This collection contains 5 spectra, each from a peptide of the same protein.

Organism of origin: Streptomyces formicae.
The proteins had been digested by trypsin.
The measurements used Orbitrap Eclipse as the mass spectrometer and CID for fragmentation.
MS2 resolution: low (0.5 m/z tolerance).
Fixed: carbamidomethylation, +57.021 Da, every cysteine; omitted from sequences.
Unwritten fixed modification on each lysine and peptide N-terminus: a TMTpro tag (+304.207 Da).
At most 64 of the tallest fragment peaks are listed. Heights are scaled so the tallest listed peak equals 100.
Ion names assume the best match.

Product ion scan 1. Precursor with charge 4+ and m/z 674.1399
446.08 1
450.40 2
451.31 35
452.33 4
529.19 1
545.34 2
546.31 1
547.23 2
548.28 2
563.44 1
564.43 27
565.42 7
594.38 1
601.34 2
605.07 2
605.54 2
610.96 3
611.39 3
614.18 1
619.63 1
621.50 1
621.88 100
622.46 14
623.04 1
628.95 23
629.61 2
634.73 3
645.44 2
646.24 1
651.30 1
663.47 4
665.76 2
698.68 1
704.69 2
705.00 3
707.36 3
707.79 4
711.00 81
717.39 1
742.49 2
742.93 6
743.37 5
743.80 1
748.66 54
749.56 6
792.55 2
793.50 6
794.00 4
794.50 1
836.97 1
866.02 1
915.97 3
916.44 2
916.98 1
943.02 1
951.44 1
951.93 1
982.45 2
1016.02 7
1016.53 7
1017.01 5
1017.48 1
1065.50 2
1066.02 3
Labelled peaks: 451.31 [y(1) +K], 564.43 [y(2) +L], 663.47 [y(3) +V], 792.55 [y(4) +E], 707.36 [b(10)++], 742.93 [b(11)++ +A], 793.50 [b(12)++ +T], 915.97 [b(15)++ +SGT], 452.33 [y(1) isotope], 565.42 [y(2) isotope]
Best hit: ELVAHGFELLATSGTAEVLK - 99%

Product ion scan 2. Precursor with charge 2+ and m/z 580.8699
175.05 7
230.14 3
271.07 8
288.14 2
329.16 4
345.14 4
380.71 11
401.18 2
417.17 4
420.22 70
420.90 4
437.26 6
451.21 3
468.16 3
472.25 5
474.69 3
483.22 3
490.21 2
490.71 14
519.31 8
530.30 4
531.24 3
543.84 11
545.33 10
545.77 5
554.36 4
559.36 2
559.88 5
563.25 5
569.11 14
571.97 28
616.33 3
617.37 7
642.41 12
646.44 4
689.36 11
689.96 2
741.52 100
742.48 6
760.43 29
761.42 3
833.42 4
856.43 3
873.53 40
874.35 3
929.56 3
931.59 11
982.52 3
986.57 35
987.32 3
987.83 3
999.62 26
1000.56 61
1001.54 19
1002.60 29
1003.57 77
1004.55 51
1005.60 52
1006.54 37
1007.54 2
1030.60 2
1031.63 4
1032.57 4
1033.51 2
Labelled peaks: 175.05 [y(1) +R], 288.14 [y(2) +I], 401.18 [y(3) +I], 472.25 [y(4) +A], 642.41 [y(6) +GI], 741.52 [y(7) +V], 420.22 [b(1) +D], 519.31 [b(2) +V], 689.36 [b(4) +GI], 760.43 [b(5) +A], 873.53 [b(6) +I], 986.57 [b(7) +I], 271.07 [y(2)-NH3], 571.97 [p-H2O++], 761.42 [b(5) isotope], 874.35 [b(6) isotope]
Best hit: DVGIAIIR - 99%

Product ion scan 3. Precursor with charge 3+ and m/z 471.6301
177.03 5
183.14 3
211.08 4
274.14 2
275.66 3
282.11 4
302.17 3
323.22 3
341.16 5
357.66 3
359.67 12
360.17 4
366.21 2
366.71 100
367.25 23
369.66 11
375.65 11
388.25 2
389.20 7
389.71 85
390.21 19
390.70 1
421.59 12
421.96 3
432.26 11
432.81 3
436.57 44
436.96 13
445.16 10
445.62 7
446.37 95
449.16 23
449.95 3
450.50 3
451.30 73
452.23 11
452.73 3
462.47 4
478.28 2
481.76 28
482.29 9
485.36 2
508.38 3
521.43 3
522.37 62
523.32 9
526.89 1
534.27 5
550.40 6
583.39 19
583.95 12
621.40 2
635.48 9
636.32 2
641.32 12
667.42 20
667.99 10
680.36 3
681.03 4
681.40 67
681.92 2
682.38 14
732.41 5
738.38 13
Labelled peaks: 451.30 [y(1) +K], 522.37 [y(2) +A], 635.48 [y(3) +I], 732.41 [y(4) +P], 366.71 [y(4)++], 534.27 [b(3) +ATG], 681.40 [b(4) +F], 389.71 [b(5)++ +P], 446.37 [b(6)++ +I], 481.76 [b(7)++ +A], 452.23 [y(1) isotope], 523.32 [y(2) isotope], 636.32 [y(3) isotope]
Best hit: ATGFPIAK - 99%

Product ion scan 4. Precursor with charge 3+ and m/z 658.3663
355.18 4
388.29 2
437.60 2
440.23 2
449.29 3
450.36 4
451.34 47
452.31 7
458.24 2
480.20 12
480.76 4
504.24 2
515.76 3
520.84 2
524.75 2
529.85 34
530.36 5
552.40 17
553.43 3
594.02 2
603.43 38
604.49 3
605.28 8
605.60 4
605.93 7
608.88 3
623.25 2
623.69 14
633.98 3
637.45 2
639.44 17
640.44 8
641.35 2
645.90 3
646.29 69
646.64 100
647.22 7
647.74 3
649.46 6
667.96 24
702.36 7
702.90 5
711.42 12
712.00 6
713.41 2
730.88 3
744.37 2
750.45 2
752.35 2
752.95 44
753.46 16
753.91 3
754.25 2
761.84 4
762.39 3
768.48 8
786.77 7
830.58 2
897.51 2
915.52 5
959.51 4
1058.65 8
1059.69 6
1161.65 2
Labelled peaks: 451.34 [y(1) +K], 552.40 [y(2) +T], 639.44 [y(3) +S], 768.48 [y(4) +E], 915.52 [y(5) +F], 458.24 [y(5)++], 605.28 [b(4)], 830.58 [b(6) +PQ], 959.51 [b(7) +E], 480.20 [b(7)++], 1058.65 [b(8) +V], 529.85 [b(8)++], 603.43 [b(9)++ +F], 667.96 [b(10)++ +E], 711.42 [b(11)++ +S], 750.45 [y(4)-H2O], 897.51 [y(5)-H2O], 752.95 [b(12)-H2O++], 452.31 [y(1) isotope], 553.43 [y(2) isotope], 640.44 [y(3) isotope], 1059.69 [b(8) isotope]
Best hit: AGATPQEVFESTK - 99%

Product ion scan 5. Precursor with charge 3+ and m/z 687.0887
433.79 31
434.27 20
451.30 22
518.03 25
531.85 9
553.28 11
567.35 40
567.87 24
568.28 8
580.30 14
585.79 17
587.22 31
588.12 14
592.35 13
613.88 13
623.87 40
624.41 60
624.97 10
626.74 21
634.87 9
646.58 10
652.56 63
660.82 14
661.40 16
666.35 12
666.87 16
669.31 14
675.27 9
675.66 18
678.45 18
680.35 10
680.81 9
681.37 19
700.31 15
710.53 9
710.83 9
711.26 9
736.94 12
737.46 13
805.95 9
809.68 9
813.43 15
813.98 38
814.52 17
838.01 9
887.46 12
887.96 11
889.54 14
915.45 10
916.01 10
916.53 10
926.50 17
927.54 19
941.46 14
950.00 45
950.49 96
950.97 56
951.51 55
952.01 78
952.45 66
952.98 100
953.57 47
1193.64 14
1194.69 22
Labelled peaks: 587.22 [y(6)], 700.31 [y(7) +L], 926.50 [y(9) +II], 1193.64 [y(12) +PAV], 813.98 [y(13)++ +K], 434.27 [b(1) +E], 433.79 [b(2)++ +K], 518.03 [b(4)++ +PA], 567.35 [b(5)++ +V], 623.87 [b(6)++ +I], 680.35 [b(7)++ +I], 736.94 [b(8)++ +L], 681.37 [p-H2O+++], 588.12 [y(6) isotope]
Best hit: EKPAVIILGSGPNR - 99%

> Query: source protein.
Carbamoyl phosphate synthase large chain (carB, A0A291Q485).

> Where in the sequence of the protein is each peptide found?
DVGIAIIR (272-279), ATGFPIAK (320-327), AGATPQEVFESTK (447-459), EKPAVIILGSGPNR (557-570), ELVAHGFELLATSGTAEVLK (981-1000).

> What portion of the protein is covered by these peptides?
Coverage 6% (63/1102 residues).